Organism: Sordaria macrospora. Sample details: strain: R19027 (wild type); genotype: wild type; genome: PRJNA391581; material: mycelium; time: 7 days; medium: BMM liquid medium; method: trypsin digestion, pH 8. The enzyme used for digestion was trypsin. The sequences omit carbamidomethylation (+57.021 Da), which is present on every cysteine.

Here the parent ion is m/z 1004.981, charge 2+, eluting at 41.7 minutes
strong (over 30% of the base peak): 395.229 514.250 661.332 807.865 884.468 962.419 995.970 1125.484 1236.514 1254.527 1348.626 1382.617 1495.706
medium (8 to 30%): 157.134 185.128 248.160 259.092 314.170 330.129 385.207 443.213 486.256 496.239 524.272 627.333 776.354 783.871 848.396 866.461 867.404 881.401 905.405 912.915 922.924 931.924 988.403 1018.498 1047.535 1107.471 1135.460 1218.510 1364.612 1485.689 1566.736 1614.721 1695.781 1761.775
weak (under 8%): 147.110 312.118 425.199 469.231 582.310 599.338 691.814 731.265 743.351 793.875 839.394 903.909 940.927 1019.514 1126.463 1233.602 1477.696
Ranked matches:
1. ALEEAIKEYGEDHEFTK [0.99]
Theoretical neutral mass: 2007.9426 Da
Intensity explained: 92%
Protein match: Leukotriene A(4) hydrolase (SMACR_06601, A0A8S9A0U2)
Position in protein: 405-421
Organism: Sordaria macrospora
Matched peaks: y11 = 1382.62; y10 = 1254.53; b5 = 514.25; y9 = 1125.48; y5 = 661.33; y8 = 962.42; precursor-H2O 2+ = 995.97; b12 = 1348.63; y12 = 1495.71; y10-H2O = 1236.51; y3 = 395.23; b8 = 884.47; b14 2+ = 807.87; b4 = 443.21; b2 = 185.13; b6 = 627.33; int EEA = 330.13; y13 = 1566.74; b14 = 1614.72; b15 2+ = 881.40; y4 = 524.27; a2 = 157.13; b9 = 1047.54; b3 = 314.17; b13 = 1485.69; y6 = 776.35; y11-H2O = 1364.61; a5 = 486.26; y15 2+ = 912.92; y14 2+ = 848.40; b8-H2O = 866.46; b16-H2O 2+ = 922.92; int EE = 259.09; y2 = 248.16; y14 = 1695.78; b5-H2O = 496.24; y7 = 905.41; y13 2+ = 783.87; b15 = 1761.78; b16 2+ = 931.92; y9-H2O = 1107.47; y12-H2O = 1477.70; a6 = 599.34; y11 2+ = 691.81; b13 2+ = 743.35; b4-H2O = 425.20; int EEA-H2O = 312.12; y14-H2O 2+ = 839.39; b11 = 1233.60; y15-H2O 2+ = 903.91; y1 = 147.11